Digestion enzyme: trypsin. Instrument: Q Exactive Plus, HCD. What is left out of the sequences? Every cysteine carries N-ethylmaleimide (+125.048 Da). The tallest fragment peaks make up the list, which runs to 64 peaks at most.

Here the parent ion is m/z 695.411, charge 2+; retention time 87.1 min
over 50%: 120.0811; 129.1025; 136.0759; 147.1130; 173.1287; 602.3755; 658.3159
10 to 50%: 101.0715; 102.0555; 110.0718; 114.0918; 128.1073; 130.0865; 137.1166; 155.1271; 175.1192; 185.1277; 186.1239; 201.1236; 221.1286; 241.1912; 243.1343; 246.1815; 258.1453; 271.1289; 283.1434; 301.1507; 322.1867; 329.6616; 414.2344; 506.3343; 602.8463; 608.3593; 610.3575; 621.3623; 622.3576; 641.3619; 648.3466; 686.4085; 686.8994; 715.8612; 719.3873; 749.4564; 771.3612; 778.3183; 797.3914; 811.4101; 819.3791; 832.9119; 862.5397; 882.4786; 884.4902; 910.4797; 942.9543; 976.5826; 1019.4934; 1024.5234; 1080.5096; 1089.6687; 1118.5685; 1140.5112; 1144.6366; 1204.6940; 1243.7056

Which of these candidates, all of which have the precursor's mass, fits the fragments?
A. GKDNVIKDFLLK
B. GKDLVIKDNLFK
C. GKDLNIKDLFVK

Answer: C
The b and y ions that match come to 8 for A, 10 for B and 18 for C.

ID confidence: near certain
Annotation:
120.0811 → imm(F)
129.1025 → y1-H2O
130.0865 → y1-NH3
147.1130 → y1
186.1239 → b2
246.1815 → y2
283.1434 → b3-H2O
301.1507 → b3
414.2344 → b4
506.3343 → y4
602.8463 → y10^2
621.3623 → y5
622.3576 → b11^2
641.3619 → b6
686.4085 → precursor-H2O^2
686.8994 → precursor-NH3^2
749.4564 → y6
862.5397 → y7
884.4902 → b8
976.5826 → y8
1089.6687 → y9
1144.6366 → b10
1204.6940 → y10
1243.7056 → b11